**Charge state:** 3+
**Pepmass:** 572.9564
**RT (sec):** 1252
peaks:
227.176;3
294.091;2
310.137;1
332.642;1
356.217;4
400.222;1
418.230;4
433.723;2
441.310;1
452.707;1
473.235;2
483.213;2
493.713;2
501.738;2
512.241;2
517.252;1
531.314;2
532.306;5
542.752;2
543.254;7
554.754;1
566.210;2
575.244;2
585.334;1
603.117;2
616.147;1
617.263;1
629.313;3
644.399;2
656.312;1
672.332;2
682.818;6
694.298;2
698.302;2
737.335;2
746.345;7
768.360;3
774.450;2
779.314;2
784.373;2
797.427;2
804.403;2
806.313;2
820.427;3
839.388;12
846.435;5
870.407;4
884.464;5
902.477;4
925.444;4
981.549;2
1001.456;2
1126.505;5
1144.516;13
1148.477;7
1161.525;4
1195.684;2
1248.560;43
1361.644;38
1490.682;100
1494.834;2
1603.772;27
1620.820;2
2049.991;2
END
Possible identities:
  LLEISAEDAERWER 0.90
Molecular formula: C74H117N21O26
Calculated mass: 1715.8479 Da
Explained intensity: 63%
Backbone bonds with an ion: 6 of 13
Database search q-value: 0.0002
Precursor neutral mass: 1715.847 Da
Order taken from the database: A6-D8, A9-R14
Interpreted peaks:
  1490.682 y12
  1248.560 y10
  1361.644 y11
  1603.772 y13
  1144.516 y9-NH3
  846.435 y6
  356.217 b3
  1161.525 y9
  227.176 b2
  629.313 y4-NH3
  672.332 y11-H2O²⁺
  737.335 y12-NH3²⁺

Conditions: Species listed for the study: Caenorhabditis elegans and Homo sapiens. Sample conditions: strain: Flp-In T-REx 293 (HEK293-derived). The proteins were cleaved with trypsin. MS/MS acquired on timsTOF Pro.